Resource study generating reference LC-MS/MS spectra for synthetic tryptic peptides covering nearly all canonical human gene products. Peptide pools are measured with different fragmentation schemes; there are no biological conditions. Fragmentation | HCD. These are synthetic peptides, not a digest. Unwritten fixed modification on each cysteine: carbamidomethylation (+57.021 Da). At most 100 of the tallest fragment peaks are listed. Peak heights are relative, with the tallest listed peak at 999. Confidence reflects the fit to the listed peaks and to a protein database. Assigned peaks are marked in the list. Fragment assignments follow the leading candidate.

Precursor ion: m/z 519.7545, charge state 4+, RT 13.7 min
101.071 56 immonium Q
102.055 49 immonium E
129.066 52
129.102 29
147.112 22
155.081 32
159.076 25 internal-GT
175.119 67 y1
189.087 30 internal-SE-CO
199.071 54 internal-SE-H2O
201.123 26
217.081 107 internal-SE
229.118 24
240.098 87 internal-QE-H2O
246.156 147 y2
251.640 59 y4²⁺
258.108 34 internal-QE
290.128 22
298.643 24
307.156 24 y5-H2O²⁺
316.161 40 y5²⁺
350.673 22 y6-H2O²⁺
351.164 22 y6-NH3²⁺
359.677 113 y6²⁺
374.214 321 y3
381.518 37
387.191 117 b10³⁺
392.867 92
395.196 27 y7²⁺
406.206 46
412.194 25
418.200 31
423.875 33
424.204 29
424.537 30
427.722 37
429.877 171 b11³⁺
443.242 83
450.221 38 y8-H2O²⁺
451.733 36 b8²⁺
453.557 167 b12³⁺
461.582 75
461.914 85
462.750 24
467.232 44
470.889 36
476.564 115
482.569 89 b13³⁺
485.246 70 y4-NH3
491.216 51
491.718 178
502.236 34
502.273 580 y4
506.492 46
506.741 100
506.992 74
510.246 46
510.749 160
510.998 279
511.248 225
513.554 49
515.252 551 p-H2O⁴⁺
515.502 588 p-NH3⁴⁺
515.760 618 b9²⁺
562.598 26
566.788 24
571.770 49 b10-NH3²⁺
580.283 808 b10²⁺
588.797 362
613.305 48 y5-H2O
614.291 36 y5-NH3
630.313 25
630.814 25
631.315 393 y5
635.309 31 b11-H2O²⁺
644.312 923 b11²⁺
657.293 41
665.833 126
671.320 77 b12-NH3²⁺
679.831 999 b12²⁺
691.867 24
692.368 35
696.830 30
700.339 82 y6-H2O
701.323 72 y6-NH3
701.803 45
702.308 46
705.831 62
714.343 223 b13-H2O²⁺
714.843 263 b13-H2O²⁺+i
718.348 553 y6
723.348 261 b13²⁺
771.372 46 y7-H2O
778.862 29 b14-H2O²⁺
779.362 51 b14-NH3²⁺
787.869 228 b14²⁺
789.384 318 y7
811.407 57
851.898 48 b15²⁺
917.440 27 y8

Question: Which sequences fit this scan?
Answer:
- ARSWSRGTQEQASEQQAR: 0.99

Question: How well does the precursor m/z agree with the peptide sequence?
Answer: Since the calculated m/z is 519.7546, the error works out to -0.2 ppm.